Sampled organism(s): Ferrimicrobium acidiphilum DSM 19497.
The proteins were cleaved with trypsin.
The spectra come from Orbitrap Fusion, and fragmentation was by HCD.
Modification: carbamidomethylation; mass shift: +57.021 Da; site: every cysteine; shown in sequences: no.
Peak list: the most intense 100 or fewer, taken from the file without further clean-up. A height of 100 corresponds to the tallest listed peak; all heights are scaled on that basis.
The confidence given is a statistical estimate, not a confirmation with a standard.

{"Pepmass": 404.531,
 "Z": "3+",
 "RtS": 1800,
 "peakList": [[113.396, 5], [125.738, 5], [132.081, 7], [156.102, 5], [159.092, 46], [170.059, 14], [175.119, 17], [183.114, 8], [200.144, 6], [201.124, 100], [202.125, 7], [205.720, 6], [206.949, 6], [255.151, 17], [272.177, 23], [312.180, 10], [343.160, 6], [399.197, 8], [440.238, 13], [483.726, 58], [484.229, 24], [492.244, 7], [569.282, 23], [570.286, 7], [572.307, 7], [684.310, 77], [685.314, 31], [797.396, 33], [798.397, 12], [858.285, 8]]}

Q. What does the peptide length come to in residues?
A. Residues: 9.

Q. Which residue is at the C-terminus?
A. R, that is, arginine.

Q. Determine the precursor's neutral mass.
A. 1210.571 Da, which is the difference m/z − 1.00728 multiplied by 3.

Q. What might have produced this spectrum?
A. DLWLDEQHR, probability 99%

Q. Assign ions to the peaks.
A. 159.092 Imm-W, 175.119 y1, 201.124 a2, 202.125 a2 13C, 312.180 y2, 399.197 y6^2, 440.238 y3, 483.726 y7-NH3^2, 484.229 y7-NH3^2 13C, 492.244 y7^2, 569.282 y4, 570.286 y4 13C, 684.310 y5, 685.314 y5 13C, 797.396 y6, 798.397 y6 13C

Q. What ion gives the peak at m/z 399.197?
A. m/z 399.197: y6^2, the last 6 residues (LDEQHR), charge 2+.

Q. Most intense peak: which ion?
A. m/z 201.124 is identified as a2, representing the first 2 residues (DL), charge 1+, minus CO.